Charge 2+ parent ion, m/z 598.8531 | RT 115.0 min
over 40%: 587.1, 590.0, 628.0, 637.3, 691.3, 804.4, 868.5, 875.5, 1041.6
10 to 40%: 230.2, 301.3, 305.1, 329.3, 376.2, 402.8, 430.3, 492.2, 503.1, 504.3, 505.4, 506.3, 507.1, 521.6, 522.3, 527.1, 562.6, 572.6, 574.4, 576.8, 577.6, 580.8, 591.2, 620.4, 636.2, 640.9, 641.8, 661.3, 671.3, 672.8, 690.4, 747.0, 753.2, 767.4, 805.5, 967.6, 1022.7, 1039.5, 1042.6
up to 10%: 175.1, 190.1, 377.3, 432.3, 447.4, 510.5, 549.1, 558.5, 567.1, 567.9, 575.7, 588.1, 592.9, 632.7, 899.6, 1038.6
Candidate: [TMT6plex]-VTFNLAFR (confident, 99%)
Theoretical neutral mass: 1195.6916 Da; Bonds covered: 7 of 7; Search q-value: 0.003; Source protein: E3 ubiquitin-protein ligase HERC2 (PAPYR_6903, A0ABQ8UH86); Position in protein: 1226-1233; Measured neutral mass: 1195.692 Da; Cleavage: one end was not made by the enzyme; Order not fixed by the main ion series: none
Labelled peaks: 175.1 -> y1, 301.3 -> a1, 329.3 -> b1, 376.2 -> y3-NH3, 430.3 -> b2, 506.3 -> y4, 590.0 -> prec-H2O 2+, 620.4 -> y5, 691.3 -> b4, 767.4 -> y6, 804.4 -> b5, 805.5 -> b5 13C, 868.5 -> y7, 875.5 -> b6, 1022.7 -> b7

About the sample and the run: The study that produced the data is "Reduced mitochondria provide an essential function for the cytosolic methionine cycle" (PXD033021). Material from Paratrimastix pyriformis was analysed. The sample: material: cells; tmt channels: differential centrifugation subcellular fractions (LOPIT). The digestion used trypsin. MS2 spectra: CID, acquired on Orbitrap Fusion. Expect fragment mass errors of up to 0.5 m/z.